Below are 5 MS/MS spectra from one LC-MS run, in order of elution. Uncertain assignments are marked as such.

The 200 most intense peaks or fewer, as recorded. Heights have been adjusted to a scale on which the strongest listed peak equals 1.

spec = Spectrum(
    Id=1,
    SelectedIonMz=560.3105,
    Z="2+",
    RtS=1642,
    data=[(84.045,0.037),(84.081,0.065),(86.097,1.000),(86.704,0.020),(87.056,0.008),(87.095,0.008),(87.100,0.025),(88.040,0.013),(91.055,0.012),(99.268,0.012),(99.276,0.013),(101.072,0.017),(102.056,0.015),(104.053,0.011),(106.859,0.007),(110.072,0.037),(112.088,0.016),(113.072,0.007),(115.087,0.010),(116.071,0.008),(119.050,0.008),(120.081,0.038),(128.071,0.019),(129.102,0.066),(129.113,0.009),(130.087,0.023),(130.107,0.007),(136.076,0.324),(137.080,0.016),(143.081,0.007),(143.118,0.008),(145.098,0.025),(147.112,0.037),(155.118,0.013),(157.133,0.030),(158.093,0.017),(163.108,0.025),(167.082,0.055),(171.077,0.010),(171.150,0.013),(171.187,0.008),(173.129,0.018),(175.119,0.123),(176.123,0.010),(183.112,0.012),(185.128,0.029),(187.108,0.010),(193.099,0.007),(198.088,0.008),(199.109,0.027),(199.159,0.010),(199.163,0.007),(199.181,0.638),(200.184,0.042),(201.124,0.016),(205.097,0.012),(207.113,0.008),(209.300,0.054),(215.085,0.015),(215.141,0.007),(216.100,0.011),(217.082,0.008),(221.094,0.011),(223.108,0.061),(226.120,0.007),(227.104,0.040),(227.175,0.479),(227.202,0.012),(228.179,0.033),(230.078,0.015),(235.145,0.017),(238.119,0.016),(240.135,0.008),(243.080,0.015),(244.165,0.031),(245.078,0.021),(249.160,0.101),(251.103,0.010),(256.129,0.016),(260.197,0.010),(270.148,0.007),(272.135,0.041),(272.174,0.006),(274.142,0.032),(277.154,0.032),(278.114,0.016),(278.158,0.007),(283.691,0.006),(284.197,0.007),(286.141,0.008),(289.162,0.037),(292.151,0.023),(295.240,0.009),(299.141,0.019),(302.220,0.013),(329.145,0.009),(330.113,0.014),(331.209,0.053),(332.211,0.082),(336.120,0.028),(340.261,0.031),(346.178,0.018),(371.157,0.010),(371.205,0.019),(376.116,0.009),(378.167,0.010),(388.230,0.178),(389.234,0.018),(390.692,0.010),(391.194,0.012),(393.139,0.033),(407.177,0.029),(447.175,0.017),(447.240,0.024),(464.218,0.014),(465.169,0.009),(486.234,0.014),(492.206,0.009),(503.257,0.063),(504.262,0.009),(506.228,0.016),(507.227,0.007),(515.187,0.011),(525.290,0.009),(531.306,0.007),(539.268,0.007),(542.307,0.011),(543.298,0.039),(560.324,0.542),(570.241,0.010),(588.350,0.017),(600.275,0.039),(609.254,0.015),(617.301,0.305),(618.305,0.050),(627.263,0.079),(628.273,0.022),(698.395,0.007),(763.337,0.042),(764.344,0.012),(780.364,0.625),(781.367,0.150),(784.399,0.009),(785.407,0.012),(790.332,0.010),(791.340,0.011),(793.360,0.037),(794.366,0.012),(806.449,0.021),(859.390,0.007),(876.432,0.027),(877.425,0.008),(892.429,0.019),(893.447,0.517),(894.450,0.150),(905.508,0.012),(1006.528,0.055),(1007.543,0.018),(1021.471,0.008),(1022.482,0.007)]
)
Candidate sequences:
1. LLIYNDVNR | 75%
2. another sequence or form | 25%
Neutral mass: 1118.606 Da
Assigned peaks: 86.097: immonium L/I; 87.056: immonium N; 88.040: immonium D; 112.088: immonium R-NH3; 129.113: immonium R; 136.076: immonium Y; 137.080: immonium Y M+1; 158.093: y(1)-NH3; 175.119: y(1); 176.123: y(1) M+1; 199.181: a(2); 200.184: a(2) M+1; 227.175: b(2); 228.179: b(2) M+1; 230.078: internal ND; 249.160: internal IY-CO; 272.135: y(2)-NH3; 277.154: internal IY; 278.114: internal YN; 278.158: internal IY M+1; 289.162: y(2); 329.145: internal NDV; 340.261: b(3); 371.205: y(3)-NH3; 388.230: y(3); 389.234: y(3) M+1; 393.139: internal YND; 486.234: y(4)-NH3; 492.206: internal YNDV; 503.257: y(4); 504.262: y(4) M+1; 506.228: internal IYND; 507.227: internal IYND M+1; 600.275: y(5)-NH3; 617.301: y(5); 618.305: y(5) M+1; 763.337: y(6)-NH3; 764.344: y(6)-NH3 M+1; 780.364: y(6); 781.367: y(6) M+1; 893.447: y(7); 894.450: y(7) M+1; 1006.528: y(8)

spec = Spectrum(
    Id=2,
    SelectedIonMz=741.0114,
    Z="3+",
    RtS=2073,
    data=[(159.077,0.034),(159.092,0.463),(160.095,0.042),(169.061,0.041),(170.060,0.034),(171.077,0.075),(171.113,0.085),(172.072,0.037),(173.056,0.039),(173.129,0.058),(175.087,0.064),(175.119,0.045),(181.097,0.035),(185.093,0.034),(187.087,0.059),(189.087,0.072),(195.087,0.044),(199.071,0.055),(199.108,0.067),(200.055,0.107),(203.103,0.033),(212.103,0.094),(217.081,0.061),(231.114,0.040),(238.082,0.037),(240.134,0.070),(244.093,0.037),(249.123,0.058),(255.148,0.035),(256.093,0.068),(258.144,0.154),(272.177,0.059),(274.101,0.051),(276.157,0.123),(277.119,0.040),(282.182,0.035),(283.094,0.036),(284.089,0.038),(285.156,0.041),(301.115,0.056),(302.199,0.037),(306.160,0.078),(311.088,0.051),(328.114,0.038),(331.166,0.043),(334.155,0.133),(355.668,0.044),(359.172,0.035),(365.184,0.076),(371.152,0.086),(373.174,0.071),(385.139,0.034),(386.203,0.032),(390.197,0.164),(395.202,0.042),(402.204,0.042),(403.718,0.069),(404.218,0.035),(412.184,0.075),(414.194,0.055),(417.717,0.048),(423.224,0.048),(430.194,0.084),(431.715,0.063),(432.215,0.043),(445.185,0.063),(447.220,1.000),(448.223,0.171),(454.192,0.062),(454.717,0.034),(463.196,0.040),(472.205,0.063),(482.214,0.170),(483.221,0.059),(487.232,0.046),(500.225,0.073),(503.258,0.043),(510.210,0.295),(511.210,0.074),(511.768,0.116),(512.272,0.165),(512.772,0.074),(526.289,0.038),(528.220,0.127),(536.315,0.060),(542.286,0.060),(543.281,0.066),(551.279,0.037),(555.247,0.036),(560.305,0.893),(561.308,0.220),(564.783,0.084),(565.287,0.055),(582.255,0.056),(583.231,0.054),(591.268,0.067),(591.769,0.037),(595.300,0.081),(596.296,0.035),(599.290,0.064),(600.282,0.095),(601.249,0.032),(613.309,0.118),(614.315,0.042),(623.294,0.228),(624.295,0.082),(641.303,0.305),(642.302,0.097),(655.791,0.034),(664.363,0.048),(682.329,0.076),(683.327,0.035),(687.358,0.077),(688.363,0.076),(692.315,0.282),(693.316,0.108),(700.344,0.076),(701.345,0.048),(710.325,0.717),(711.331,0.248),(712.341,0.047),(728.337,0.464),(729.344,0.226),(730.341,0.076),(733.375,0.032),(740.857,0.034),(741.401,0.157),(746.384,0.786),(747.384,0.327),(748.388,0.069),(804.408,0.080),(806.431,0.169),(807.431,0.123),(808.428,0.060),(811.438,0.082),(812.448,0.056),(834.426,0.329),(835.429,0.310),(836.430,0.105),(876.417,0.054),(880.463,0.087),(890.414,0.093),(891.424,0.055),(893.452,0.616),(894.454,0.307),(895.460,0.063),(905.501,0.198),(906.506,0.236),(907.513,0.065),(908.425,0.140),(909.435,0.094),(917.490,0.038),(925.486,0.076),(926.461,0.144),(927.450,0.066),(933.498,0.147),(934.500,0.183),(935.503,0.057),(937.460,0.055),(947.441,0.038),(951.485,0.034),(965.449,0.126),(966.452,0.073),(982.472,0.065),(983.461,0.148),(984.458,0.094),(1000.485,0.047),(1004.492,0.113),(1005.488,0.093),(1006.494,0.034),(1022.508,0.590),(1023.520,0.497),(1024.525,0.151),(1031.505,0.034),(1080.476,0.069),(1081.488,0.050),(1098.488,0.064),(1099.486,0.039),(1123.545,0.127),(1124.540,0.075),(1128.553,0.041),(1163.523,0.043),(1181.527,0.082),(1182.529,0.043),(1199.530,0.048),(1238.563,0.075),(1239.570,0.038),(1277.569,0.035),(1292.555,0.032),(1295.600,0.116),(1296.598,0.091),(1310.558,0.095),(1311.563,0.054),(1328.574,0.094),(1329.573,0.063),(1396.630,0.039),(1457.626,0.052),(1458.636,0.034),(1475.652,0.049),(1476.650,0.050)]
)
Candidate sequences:
1. EGFGHLSPTGN[Deamidated]TEFWLGNEK | 99%
Molecular formula: C100H141N25O33
Mass error: +0.0 ppm
Share of listed intensity explained: 66%
Neutral mass: 2220.012 Da
Assigned peaks: 159.077: a(2); 159.092: immonium W; 160.095: immonium W M+1; 169.061: b(2)-H2O; 171.113: internal LG; 172.072: internal GN; 173.056: internal GN[Deamidated]; 181.097: internal PT-H2O; 185.093: internal SP; 187.087: y(3)-NH3++; 189.087: internal N[Deamidated]T-CO; 195.087: internal GH; 199.071: internal N[Deamidated]T-H2O; 199.108: internal PT; 217.081: internal N[Deamidated]T; 244.093: internal NE; 249.123: internal EF-CO; 258.144: y(2)-H2O; 276.157: y(2); 277.119: internal EF; 285.156: internal LGN; 301.115: internal GNE; 306.160: internal FW-CO; 334.155: internal FW; 355.668: b(7)-H2O++; 365.184: y(6)-NH3++; 373.174: y(3)-NH3; 390.197: y(3); 395.202: internal GHLS; 430.194: y(4)-NH3; 445.185: internal EFW-H2O; 447.220: y(4); 448.223: y(4) M+1; 454.717: b(9)-H2O++; 463.196: internal EFW; 472.205: internal PTGN[Deamidated]T; 500.225: a(5); 510.210: b(5)-H2O; 511.210: b(5)-H2O M+1; 528.220: b(5); 542.286: y(5)-H2O; 543.281: y(5)-NH3; 560.305: y(5); 561.308: y(5) M+1; 591.268: b(12)-H2O++; 591.769: b(12)-H2O++ M+1; 601.249: internal PTGN[Deamidated]TE; 613.309: a(6); 614.315: a(6) M+1; 623.294: b(6)-H2O; 624.295: b(6)-H2O M+1; 641.303: b(6); 642.302: b(6) M+1; 655.791: b(13)-H2O++; 700.344: a(7); 701.345: a(7) M+1; 710.325: b(7)-H2O; 711.331: b(7)-H2O M+1; 728.337: b(7); 729.344: b(7) M+1; 730.341: b(7) M+2; 746.384: y(6); 747.384: y(6) M+1; 748.388: y(6) M+2; 876.417: y(7)-NH3; 893.452: y(7); 894.454: y(7) M+1; 895.460: y(7) M+2; 908.425: b(9)-H2O; 909.435: b(9)-H2O M+1; 965.449: b(10)-H2O; 966.452: b(10)-H2O M+1; 983.461: b(10); 984.458: b(10) M+1; 1004.492: y(8)-H2O; 1005.488: y(8)-H2O M+1; 1006.494: y(8)-H2O M+2; 1022.508: y(8); 1023.520: y(8) M+1; 1024.525: y(8) M+2; 1080.476: b(11)-H2O; 1081.488: b(11)-H2O M+1; 1098.488: b(11); 1099.486: b(11) M+1; 1123.545: y(9); 1124.540: y(9) M+1; 1181.527: b(12)-H2O; 1182.529: b(12)-H2O M+1; 1199.530: b(12); 1238.563: y(10); 1239.570: y(10) M+1; 1277.569: y(11)-H2O; 1295.600: y(11); 1296.598: y(11) M+1; 1310.558: b(13)-H2O; 1311.563: b(13)-H2O M+1; 1328.574: b(13); 1329.573: b(13) M+1; 1396.630: y(12); 1457.626: b(14)-H2O; 1458.636: b(14)-H2O M+1; 1475.652: b(14); 1476.650: y(13)-NH3

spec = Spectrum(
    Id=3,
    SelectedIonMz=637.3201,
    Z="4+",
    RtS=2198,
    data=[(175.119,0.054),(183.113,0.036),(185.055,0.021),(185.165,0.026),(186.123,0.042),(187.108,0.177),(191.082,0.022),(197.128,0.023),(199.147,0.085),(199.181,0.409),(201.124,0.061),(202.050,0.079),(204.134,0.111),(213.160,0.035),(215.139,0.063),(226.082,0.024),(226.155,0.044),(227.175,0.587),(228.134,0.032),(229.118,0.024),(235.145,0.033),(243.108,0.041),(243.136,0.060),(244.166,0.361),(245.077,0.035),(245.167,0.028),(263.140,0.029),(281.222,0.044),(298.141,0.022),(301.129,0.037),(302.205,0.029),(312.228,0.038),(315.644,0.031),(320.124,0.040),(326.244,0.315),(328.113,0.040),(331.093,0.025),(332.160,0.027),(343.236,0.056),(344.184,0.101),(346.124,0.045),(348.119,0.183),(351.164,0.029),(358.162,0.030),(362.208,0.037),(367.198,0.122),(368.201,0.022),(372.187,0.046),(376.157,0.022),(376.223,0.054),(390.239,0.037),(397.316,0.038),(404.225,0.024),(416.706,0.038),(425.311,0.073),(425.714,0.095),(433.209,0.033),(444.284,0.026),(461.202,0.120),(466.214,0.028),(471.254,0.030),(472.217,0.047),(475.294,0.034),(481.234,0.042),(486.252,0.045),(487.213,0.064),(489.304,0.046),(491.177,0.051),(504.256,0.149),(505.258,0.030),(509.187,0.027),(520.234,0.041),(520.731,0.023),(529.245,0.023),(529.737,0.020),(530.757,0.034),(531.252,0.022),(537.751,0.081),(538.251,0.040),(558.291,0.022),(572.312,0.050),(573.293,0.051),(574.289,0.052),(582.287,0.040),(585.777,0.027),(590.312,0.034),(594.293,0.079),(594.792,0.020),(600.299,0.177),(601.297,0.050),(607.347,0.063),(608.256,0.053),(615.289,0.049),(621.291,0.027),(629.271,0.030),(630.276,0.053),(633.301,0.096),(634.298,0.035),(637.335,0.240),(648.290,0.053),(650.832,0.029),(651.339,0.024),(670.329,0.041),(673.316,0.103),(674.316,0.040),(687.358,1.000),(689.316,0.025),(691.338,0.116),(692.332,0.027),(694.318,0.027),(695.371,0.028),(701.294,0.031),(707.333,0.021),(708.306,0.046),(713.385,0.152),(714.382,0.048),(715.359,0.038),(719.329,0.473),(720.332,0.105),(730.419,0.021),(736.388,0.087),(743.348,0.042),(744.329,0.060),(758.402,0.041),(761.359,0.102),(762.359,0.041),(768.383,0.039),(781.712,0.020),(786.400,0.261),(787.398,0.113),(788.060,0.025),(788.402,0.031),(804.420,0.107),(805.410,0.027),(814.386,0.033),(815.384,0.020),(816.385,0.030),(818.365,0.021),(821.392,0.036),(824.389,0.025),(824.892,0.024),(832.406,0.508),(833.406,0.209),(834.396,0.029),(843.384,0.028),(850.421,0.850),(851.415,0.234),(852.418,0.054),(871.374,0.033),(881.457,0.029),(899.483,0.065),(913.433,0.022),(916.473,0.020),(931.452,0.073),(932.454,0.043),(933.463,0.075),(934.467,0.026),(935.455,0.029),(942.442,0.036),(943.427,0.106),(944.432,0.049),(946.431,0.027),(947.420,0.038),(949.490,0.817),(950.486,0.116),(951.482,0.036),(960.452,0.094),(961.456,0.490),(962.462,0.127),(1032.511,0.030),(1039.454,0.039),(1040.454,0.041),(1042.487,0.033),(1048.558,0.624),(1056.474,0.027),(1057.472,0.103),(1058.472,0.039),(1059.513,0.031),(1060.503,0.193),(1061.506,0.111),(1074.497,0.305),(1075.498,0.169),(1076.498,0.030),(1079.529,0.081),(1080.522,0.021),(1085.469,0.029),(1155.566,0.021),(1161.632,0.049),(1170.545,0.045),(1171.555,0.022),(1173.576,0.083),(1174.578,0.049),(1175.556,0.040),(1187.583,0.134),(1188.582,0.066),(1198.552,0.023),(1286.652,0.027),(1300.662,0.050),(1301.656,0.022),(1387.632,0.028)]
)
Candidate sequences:
1. SVGGKEDLIW[Dioxidation]ELLNQAQEHYGK | 90%
Molecular formula: C112H172N30O38
Mass error: +2.5 ppm
Share of listed intensity explained: 23%
Neutral mass: 2545.251 Da
Assigned peaks: 186.123: y(2)-H2O; 187.108: b(2); 204.134: y(2); 358.162: internal EDL; 367.198: y(3); 368.201: y(3) M+1; 372.187: internal GGKE; 416.706: y(7)++; 461.202: internal IW[Dioxidation]E; 472.217: y(8)-NH3++; 504.256: y(4); 505.258: y(4) M+1; 529.245: y(9)-NH3++; 537.751: y(9)++; 538.251: y(9)++ M+1; 558.291: b(6); 574.289: internal LIW[Dioxidation]E; 585.777: y(10)-NH3++; 594.293: y(10)++; 594.792: y(10)++ M+1; 615.289: y(5)-H2O; 633.301: y(5); 650.832: y(11)++; 651.339: y(11)++ M+1; 673.316: b(7); 674.316: b(7) M+1; 715.359: y(12)++; 743.348: y(6)-H2O; 744.329: y(6)-NH3; 758.402: a(8); 761.359: y(6); 762.359: y(6) M+1; 768.383: y(19)+++; 781.712: b(20)+++; 786.400: b(8); 787.398: b(8) M+1; 788.402: b(8) M+2; 814.386: y(7)-H2O; 815.384: y(7)-H2O M+1; 824.389: y(13)++; 824.892: y(13)++ M+1; 899.483: b(9); 942.442: y(8)-H2O; 943.427: y(8)-NH3; 944.432: y(8)-NH3 M+1; 960.452: y(8); 1057.472: y(9)-NH3; 1058.472: y(9)-NH3 M+1; 1059.513: y(17)++; 1074.497: y(9); 1075.498: y(9) M+1; 1076.498: y(9) M+2; 1170.545: y(10)-NH3; 1171.555: y(10)-NH3 M+1; 1187.583: y(10); 1188.582: y(10) M+1; 1300.662: y(11); 1301.656: y(11) M+1

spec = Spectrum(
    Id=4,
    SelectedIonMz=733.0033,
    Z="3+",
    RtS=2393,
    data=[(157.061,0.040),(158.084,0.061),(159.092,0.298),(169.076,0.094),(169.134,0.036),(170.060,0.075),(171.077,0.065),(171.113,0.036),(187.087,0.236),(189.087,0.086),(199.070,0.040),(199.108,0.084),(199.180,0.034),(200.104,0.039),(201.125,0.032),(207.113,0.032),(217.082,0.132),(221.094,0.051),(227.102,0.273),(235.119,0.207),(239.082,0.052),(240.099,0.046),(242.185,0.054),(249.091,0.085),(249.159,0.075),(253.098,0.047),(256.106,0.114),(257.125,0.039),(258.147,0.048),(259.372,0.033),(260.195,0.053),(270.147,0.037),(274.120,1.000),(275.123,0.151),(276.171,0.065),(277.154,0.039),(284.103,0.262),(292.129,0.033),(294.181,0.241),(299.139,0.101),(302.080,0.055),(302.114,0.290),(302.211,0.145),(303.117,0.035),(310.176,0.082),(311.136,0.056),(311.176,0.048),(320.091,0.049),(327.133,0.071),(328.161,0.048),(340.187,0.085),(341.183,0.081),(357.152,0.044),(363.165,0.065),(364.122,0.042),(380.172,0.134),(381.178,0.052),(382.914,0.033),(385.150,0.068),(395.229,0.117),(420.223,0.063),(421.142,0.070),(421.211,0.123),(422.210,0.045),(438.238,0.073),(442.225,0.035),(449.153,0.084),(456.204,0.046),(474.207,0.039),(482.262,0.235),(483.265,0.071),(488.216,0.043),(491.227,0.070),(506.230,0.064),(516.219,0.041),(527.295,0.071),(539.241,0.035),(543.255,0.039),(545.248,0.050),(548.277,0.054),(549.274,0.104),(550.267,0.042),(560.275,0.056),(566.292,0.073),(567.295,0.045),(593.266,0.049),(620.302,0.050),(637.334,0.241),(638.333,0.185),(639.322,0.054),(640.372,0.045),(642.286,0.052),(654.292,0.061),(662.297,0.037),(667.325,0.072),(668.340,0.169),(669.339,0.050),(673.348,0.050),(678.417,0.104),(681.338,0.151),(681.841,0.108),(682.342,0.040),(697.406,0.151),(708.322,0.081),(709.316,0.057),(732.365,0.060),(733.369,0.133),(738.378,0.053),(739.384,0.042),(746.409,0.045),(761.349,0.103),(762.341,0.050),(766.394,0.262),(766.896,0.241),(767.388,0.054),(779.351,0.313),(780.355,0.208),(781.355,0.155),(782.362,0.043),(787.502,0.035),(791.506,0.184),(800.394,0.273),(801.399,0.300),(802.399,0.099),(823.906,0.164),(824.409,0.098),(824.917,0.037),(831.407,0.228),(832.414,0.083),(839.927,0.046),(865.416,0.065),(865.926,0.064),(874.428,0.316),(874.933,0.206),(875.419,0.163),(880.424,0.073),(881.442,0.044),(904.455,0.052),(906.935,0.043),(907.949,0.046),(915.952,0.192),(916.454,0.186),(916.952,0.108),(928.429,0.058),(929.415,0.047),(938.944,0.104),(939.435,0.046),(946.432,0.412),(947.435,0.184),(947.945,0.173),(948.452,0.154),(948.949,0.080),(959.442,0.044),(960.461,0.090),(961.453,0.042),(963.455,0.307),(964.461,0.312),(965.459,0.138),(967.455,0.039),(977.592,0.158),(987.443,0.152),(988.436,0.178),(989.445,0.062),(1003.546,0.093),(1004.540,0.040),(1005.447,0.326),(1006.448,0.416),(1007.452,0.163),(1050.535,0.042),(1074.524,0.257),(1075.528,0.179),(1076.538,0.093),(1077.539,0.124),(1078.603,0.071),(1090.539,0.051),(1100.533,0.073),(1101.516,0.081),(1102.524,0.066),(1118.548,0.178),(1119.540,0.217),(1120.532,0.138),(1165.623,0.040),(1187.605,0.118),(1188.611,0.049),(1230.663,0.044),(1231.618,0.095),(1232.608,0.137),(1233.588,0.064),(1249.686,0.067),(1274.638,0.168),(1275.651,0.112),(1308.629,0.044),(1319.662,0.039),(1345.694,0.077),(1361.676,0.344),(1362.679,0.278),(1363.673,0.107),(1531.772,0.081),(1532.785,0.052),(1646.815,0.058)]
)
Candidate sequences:
1. DWM[Oxidation]TDGISSLKDYWSTFK via the M+1 peak | 98%
Molecular formula: C100H142N22O32S
Share of listed intensity explained: 37%
Neutral mass: 2195.988 Da (M+1 peak)
Assigned peaks: 159.092: immonium W; 258.147: internal GIS; 274.120: a(2); 275.123: a(2) M+1; 276.171: y(2)-H2O; 277.154: y(2)-NH3; 284.103: b(2)-H2O; 294.181: y(2); 302.114: b(2); 303.117: b(2) M+1; 385.150: b(3)-CH4SO; 395.229: y(3); 421.142: internal M[Oxidation]TDG; 449.153: b(3); 482.262: y(4); 483.265: y(4) M+1; 668.340: y(5); 669.339: y(5) M+1; 681.338: y(11)++; 681.841: y(11)++ M+1; 682.342: y(11)++ M+2; 766.394: y(13)++; 766.896: y(13)++ M+1; 823.906: y(14)++; 824.409: y(14)++ M+1; 824.917: y(14)++ M+2; 831.407: y(6); 832.414: y(6) M+1; 865.416: y(15)-H2O++; 874.428: y(15)++; 874.933: y(15)++ M+1; 928.429: y(7)-H2O; 929.415: y(7)-NH3; 938.944: y(16)-H2O++; 946.432: y(7); 947.435: y(7) M+1; 1074.524: y(8); 1075.528: y(8) M+1; 1076.538: y(8) M+2; 1077.539: y(8) M+3; 1187.605: y(9); 1188.611: y(9) M+1; 1274.638: y(10); 1275.651: y(10) M+1; 1361.676: y(11); 1362.679: y(11) M+1; 1363.673: y(11) M+2; 1531.772: y(13); 1532.785: y(13) M+1; 1646.815: y(14)

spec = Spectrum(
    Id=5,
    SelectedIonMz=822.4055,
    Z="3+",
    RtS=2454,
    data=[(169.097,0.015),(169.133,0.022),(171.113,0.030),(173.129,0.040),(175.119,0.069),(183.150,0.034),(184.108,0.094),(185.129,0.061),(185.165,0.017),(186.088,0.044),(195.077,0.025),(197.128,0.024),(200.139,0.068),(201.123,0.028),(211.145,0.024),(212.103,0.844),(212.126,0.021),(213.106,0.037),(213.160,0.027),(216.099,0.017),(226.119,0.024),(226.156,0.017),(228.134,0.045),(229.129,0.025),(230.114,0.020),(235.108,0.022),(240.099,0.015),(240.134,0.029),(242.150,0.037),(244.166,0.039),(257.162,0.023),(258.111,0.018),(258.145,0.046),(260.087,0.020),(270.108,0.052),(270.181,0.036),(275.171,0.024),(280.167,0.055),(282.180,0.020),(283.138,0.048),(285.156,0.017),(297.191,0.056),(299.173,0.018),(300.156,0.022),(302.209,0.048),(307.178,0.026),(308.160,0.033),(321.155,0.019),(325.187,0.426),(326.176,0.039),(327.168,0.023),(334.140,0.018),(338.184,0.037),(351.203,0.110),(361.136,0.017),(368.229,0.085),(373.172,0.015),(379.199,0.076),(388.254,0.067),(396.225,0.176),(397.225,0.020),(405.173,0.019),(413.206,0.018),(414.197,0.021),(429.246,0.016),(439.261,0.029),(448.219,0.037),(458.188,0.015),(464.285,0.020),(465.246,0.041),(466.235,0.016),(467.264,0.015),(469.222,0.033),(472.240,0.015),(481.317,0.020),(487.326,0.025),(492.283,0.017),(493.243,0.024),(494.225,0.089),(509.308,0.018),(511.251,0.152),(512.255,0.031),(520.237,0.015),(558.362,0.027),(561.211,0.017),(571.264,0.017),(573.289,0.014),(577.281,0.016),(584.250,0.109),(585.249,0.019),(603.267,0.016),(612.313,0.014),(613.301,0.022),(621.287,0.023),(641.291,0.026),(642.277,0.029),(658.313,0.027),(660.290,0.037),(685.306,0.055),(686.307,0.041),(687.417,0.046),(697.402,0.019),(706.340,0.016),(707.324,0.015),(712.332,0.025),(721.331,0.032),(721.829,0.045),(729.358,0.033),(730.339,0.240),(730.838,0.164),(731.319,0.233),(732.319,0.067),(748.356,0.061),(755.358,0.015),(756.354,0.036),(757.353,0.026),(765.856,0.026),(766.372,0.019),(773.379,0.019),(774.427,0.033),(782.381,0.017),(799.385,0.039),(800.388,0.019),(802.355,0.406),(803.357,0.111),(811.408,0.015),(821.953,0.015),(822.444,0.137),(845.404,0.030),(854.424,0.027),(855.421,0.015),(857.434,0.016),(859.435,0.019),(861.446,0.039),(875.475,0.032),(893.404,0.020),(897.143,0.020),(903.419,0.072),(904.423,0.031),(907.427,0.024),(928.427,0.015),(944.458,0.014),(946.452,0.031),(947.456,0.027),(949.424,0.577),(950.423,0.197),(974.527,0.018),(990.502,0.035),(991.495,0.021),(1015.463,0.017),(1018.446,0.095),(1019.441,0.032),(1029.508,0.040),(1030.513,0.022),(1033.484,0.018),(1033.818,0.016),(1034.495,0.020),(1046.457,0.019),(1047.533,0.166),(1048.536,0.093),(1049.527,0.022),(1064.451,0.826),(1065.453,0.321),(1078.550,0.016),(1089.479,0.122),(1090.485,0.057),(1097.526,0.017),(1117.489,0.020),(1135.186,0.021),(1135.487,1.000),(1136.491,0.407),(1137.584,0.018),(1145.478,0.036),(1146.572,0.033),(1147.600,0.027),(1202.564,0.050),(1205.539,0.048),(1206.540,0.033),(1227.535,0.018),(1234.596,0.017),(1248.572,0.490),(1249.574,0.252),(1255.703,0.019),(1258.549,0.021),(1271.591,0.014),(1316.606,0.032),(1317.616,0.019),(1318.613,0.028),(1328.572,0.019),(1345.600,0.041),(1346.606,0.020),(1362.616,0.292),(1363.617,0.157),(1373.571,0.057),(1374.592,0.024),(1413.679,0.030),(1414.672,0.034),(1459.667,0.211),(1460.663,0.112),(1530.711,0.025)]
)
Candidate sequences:
1. ASDSPIDLFSGDLVGDTSEAVIQK via the M+1 peak | 90%
Molecular formula: C106H170N26O41
Share of listed intensity explained: 8%
Neutral mass: 2464.195 Da (M+1 peak)
Assigned peaks: 244.166: y(4)++; 257.162: y(2)-H2O; 258.145: y(2)-NH3; 275.171: y(2); 361.136: b(4); 388.254: y(3); 429.246: y(8)-H2O++; 458.188: b(5); 487.326: y(4); 558.362: y(5); 571.264: b(6); 774.427: y(7); 799.385: b(8); 800.388: b(8) M+1; 875.475: y(8); 928.427: b(9)-H2O; 946.452: b(9); 947.456: b(9) M+1; 990.502: y(9); 1015.463: b(10)-H2O; 1029.508: y(10)-H2O; 1030.513: y(10)-H2O M+1; 1033.484: b(10); 1034.495: b(10) M+1; 1047.533: y(10); 1048.536: y(10) M+1; 1205.539: b(12); 1206.540: b(12) M+1; 1318.613: b(13)

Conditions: This sample is of Ursus arctos arctos origin. The sample: material: blood plasma (EDTA); extract: 50K MWCO filter permeate. Digested with trypsin. Mass spectrometer Q Exactive HF, fragmentation HCD.